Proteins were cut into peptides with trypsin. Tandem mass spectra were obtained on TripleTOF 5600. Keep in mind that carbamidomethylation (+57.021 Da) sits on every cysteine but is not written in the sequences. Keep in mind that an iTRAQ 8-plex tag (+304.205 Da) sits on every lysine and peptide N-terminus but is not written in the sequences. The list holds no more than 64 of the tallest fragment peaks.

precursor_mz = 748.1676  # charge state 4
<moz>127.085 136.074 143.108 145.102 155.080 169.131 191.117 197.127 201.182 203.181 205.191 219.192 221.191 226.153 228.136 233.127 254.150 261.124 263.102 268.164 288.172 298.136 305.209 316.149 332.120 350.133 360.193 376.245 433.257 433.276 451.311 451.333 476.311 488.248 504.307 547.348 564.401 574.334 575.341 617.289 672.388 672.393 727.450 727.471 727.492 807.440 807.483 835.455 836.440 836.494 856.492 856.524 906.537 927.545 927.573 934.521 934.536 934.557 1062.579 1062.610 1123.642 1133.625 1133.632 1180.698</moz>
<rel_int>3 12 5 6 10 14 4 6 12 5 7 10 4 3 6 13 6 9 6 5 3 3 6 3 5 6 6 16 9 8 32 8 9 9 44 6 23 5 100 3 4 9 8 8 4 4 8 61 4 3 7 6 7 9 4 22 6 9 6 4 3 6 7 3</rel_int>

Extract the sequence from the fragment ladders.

Precursor record: m/z 748.1676 | charge 4+ | neutral mass 2988.641 Da.

Take water plus a proton (19.018) as the start and read the y series from the C-terminus:
y1 451.311: +432.293 = K(+304.21)
y2 564.401: +113.090 = L/I
y3 727.471: +163.070 = Y
y4 856.524: +129.053 = E
y5 927.545: +71.021 = A
y 1180.698: +253.153 = a gap consistent with P + R
Taking the last y ion from MH+ leaves 1808.95 = a gap, not read here

b-ion series, N-terminus onward, starting at 1.007 (a proton):
b1 376.245: +375.238 = A with the terminal +304.21
b2 433.276: +57.031 = G
b3 504.307: +71.031 = A
b4 575.341: +71.034 = A
b5 672.393: +97.052 = P
b6 835.455: +163.062 = Y
b7 934.536: +99.081 = V
b8 1062.579: +128.043 = Q
b9 1133.625: +71.046 = A

Across the two ladders, b 1133.625 to the complement of y 1180.698: 676.33 = a gap, not read here

Reading, N- to C-terminus: AGAAPYVQA[676.33][253.153]AEYLK (unresolved stretches are given as masses). Each L may be isoleucine.

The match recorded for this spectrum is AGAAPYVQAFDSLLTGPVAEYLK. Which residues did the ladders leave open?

- FDSLLT: calculated 676.343, observed 676.33
- GPV: calculated 253.143, observed 253.153
Calculated mass 2988.642 Da; observed 2988.641 Da.

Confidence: confident, 99%
Assigned peaks:
- y1 +K, 451.311
- y2 +L, 564.401
- y3 +Y, 727.471
- y4 +E, 856.524
- y5 +A, 927.545
- y8 +GPV, 1180.698
- b1 +A, 376.245
- b2 +G, 433.276
- b3 +A, 504.307
- b4 +A, 575.341
- b5 +P, 672.393
- b6 +Y, 835.455
- b7 +V, 934.536
- b8 +Q, 1062.579
- b9 +A, 1133.625
- a3, 476.311
- a4, 547.348
- a7, 906.537
- int. GP-CO, 127.085
- int. GP, 155.080
- int. PV-CO, 169.131
- int. PV, 197.127
- int. VQ, 228.136
- int. PY-CO, 233.127
- int. GPV, 254.150
- int. PY, 261.124
- int. FD, 263.102
- int. PVA, 268.164
- int. DSL, 316.149
- int. FDS, 350.133
- int. PYV, 360.193
- int. PYVQ, 488.248
- immonium Y, 136.074